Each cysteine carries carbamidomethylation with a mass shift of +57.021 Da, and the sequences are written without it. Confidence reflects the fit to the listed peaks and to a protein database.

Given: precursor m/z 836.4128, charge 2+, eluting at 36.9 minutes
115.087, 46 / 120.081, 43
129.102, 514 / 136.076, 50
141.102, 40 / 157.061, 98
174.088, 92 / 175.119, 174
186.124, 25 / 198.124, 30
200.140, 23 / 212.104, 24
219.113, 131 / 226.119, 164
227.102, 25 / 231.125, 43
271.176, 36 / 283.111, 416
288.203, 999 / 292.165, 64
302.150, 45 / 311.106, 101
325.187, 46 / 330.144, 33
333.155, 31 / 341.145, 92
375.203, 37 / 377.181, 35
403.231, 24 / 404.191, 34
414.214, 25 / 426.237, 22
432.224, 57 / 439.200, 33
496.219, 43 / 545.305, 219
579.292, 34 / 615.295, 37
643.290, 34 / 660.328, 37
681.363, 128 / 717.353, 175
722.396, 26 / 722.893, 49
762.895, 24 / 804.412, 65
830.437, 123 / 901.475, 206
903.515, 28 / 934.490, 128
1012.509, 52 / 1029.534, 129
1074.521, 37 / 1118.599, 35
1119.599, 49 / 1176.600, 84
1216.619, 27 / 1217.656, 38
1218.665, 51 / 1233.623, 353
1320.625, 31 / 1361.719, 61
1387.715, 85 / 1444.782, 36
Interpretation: M(+15.99)YKGFQALGDAADIR (firm)
Elemental formula: C73H114N20O23S
Calculated monoisotopic mass: 1670.8086 Da
Protein's organism: Homo sapiens
Residues the ladder does not order: none
Matched peaks: 120.081 is Imm-F, 136.076 is Imm-Y, 175.119 is y1, 186.124 is int KG, 271.176 is y2-NH3, 283.111 is a2, 288.203 is y2, 292.165 is int YK, 311.106 is b2, 333.155 is int GFQ, 375.203 is b3-CH4SO, 403.231 is y3, 404.191 is int GFQA, 432.224 is b4-CH4SO, 439.200 is b3, 496.219 is b4, 545.305 is y5, 579.292 is b5-CH4SO, 615.295 is a5, 643.290 is b5, 660.328 is y6, 681.363 is y13++, 717.353 is y7, 762.895 is y14++, 804.412 is p-CH4SO++, 830.437 is y8, 901.475 is y9, 1029.534 is y10, 1176.600 is y11, 1233.623 is y12, 1320.625 is b13-CH4SO, 1361.719 is y13

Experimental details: The sample is from Homo sapiens. Recorded for this sample: strain: primary adipose-derived stem cells; medium: StemPro E8 serum- and albumin-free medium; time: 24 h preconditioning; method: nanoUPLC C18 reversed phase, Q Exactive Plus, positive mode, label-free. Cleaved with trypsin. Fragmentation technique: HCD.